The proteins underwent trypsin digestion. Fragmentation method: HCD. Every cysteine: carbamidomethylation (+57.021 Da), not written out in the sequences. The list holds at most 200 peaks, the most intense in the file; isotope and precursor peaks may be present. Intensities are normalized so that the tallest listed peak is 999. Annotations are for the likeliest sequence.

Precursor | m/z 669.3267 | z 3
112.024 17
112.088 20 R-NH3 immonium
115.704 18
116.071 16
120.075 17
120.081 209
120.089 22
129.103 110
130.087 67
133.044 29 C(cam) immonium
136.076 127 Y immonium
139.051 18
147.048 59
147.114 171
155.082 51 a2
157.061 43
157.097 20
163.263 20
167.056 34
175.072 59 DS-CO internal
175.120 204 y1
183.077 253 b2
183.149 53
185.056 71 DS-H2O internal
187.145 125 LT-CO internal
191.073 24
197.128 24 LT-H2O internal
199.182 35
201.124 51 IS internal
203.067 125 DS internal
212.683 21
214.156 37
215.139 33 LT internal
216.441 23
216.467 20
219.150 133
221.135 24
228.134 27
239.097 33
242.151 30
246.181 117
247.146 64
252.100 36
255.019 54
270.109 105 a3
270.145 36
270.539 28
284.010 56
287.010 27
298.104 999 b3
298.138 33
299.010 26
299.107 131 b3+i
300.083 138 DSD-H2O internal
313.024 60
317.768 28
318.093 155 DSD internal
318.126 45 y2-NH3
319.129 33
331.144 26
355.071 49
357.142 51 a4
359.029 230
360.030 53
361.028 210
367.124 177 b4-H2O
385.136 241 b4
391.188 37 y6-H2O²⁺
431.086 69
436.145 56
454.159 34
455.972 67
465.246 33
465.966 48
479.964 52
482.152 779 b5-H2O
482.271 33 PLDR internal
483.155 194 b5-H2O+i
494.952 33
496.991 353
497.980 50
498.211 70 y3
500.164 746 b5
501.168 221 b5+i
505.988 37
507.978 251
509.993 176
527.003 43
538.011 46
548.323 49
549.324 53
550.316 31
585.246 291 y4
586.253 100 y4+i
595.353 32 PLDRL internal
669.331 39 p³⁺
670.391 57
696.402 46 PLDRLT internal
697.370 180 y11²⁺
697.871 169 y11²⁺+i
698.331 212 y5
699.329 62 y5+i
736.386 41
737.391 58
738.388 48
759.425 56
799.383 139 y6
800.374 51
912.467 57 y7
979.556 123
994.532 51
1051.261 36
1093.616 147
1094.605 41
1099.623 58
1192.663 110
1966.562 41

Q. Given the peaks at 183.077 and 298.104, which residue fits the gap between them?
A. The two peaks differ by 115.027; this matches aspartate (D), residue mass 115.027.

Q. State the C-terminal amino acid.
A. It is arginine (R).

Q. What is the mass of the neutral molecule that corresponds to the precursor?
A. It comes to 2004.958 Da, via (m/z − 1.00728) × 3.

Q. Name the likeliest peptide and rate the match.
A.
  (-17.03)-QADSDIPLDRLTISYCR [0.99]

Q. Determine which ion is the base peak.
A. m/z 298.104 is identified as b3, representing the first 3 residues (QAD), charge 1+.

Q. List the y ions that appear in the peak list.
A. y1, y3, y4, y5, y6, y7 and y11.

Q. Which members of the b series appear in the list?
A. b2, b3, b4 and b5.

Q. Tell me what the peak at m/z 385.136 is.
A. The m/z 385.136 peak is b4, meaning the first 4 residues (QADS), charge 1+.